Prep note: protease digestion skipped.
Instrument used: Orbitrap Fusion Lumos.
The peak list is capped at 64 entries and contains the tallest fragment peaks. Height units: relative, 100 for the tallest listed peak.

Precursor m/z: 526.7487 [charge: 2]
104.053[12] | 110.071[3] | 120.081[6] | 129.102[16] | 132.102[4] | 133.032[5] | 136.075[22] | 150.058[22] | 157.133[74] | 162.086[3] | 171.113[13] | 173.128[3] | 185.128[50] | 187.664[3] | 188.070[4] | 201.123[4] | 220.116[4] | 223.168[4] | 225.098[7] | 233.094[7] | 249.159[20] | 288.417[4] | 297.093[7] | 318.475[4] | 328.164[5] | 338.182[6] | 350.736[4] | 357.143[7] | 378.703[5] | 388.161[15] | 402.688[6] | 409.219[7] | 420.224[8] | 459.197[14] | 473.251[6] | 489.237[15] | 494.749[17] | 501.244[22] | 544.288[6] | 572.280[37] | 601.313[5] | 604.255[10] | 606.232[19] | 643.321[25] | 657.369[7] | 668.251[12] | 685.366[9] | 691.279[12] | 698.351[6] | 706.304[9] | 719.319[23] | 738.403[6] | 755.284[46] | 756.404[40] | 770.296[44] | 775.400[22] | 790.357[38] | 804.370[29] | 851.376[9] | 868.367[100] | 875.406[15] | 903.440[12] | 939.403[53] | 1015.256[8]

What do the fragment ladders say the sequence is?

The precursor, m/z 526.7487 with charge state 2+, has neutral mass 1051.483 Da.

Here is the y series, read from the C-terminus and starting from water plus a proton (19.018):
y1 150.058: +131.040 = M
y2 297.093: +147.035 = M(+15.99)
y? 668.251: +371.158 = an unread stretch
y? 755.284: +87.033 = S
y? 868.367: +113.083 = L/I
y? 939.403: +71.036 = A
Remainder from the last y ion to MH+: 113.09 = L/I

The b ladder begins at 1.007 (a proton) and is read from the N-terminus:
b2 185.128: +184.121 = a gap that fits A + L/I (order open)
b? 685.366: +500.238 = an unread stretch
b? 756.404: +71.038 = A
b? 903.440: +147.036 = M(+15.99)
Interval from the last b ion to the full peptide (MH+ less H2O): 131.04 = M

Between the cleavages of b 685.366 and y 668.251, by the precursor mass: 300.12 = a gap that fits H + Y, or N + W (order open)

Partial sequence: LALS[gap 300.12]AM(ox)M. L = Leu or Ile.

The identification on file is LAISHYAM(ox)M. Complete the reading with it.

300.12: HY, 300.122 by calculation
Total: 1051.483 Da calculated, 1051.483 Da from the precursor.

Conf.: confident
Labelled peaks: {"imm M": 104.053, "imm H": 110.071, "imm Y": 136.075, "y1": 150.058, "a2": 157.133, "int. IS-CO": 173.128, "b2": 185.128, "int. IS": 201.123, "int. SH": 225.098, "y2-CH4SO": 233.094, "y2": 297.093, "int. ISH": 338.182, "b7++": 378.703, "int. SHY": 388.161, "int. AISH": 409.219, "int. SHYA": 459.197, "precursor-CH4SO++": 494.749, "int. ISHY": 501.244, "y5-CH4SO": 604.255, "a6": 657.369, "y5": 668.251, "b6": 685.366, "y6": 755.284, "b7": 756.404, "y7-CH4SO": 804.370, "y7": 868.367, "y8-CH4SO": 875.406, "b8": 903.440, "y8": 939.403}